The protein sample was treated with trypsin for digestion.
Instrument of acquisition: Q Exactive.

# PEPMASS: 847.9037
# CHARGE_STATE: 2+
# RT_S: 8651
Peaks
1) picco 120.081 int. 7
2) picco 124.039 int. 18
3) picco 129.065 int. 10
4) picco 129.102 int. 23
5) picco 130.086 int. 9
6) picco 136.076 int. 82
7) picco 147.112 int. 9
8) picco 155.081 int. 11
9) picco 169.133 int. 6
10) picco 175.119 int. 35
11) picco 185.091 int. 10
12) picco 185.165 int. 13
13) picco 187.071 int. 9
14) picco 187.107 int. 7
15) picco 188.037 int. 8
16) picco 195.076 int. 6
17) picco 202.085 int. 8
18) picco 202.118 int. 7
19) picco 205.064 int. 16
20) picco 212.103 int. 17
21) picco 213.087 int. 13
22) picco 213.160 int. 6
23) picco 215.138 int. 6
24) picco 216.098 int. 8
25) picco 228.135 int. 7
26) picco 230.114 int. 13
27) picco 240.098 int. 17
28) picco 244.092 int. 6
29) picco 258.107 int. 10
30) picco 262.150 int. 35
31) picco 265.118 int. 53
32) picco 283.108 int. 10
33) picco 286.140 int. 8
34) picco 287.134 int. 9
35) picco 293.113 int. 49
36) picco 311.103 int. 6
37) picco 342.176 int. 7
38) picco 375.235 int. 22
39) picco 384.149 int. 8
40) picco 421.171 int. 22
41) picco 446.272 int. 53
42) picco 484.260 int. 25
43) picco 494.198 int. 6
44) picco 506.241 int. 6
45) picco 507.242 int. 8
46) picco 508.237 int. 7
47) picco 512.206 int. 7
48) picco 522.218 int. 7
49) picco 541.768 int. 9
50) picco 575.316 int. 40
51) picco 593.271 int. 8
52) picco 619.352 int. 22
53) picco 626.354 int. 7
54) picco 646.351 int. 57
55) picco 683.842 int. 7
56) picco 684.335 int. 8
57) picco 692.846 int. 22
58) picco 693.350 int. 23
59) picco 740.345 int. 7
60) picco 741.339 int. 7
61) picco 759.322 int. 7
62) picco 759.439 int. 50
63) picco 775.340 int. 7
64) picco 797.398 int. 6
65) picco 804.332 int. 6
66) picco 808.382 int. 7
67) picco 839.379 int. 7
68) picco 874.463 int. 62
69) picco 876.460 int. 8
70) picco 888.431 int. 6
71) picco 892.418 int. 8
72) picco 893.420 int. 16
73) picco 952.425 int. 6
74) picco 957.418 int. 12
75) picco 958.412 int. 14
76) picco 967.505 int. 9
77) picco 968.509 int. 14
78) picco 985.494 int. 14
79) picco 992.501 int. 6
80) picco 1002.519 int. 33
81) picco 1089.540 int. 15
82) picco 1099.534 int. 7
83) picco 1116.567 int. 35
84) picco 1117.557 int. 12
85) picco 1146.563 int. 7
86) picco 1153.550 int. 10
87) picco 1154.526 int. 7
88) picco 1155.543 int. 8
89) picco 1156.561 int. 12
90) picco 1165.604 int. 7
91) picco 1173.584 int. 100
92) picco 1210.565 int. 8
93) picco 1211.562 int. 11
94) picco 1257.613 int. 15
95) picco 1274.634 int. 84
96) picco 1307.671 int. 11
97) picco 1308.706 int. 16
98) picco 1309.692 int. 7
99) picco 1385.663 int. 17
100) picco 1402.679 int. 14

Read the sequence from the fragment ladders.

The precursor ion at m/z 847.9037 carries charge 2+, so its neutral mass is 1693.793 Da.

y ions in order from the C-terminus, measured from water plus a proton (19.018):
y1 175.119: +156.101 = R
y2 262.150: +87.031 = S
y3 375.235: +113.085 = L/I
y4 446.272: +71.037 = A
y5 575.316: +129.044 = E
y6 646.351: +71.035 = A
y7 759.439: +113.088 = L/I
y8 874.463: +115.024 = D
y9 1002.519: +128.056 = Q
y10 1116.567: +114.048 = N
y11 1173.584: +57.017 = G
y12 1274.634: +101.050 = T
y13 1402.679: +128.045 = Q
From the last y ion up to MH+: 292.12 = tentatively E + Y, order unknown

b series, N-terminal end first, starting from the mass of a proton (1.007):
b2 293.113: +292.106 = tentatively E + Y, order unknown
b3 421.171: +128.058 = Q
b4 522.218: +101.047 = T

What the steps support is [292.106 Da]QTGNQDLAEALSR; they leave the rest open. Each L may be isoleucine.

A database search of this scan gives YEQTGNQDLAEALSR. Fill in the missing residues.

- YE: calculated 292.106, observed 292.106
Total: 1693.791 Da calculated, 1693.793 Da from the precursor.

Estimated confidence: very high, 99%
Matched peaks: 136.076 imm(Y), 175.119 y1, 202.118 int QT-28, 212.103 int QT-18, 216.098 int QD-28, 230.114 int QT, 240.098 int EQ-18, 244.092 int QD, 258.107 int EQ, 262.150 y2, 265.118 a2, 287.134 int QTG, 293.113 b2, 375.235 y3, 421.171 b3, 446.272 y4, 522.218 b4, 575.316 y5, 646.351 y6, 692.846 y13-18^2, 693.350 y13-18^2+i, 759.439 y7, 874.463 y8, 985.494 y9-17, 1002.519 y9, 1099.534 y10-17, 1116.567 y10, 1156.561 y11-17, 1173.584 y11, 1257.613 y12-17, 1274.634 y12, 1385.663 y13-17, 1402.679 y13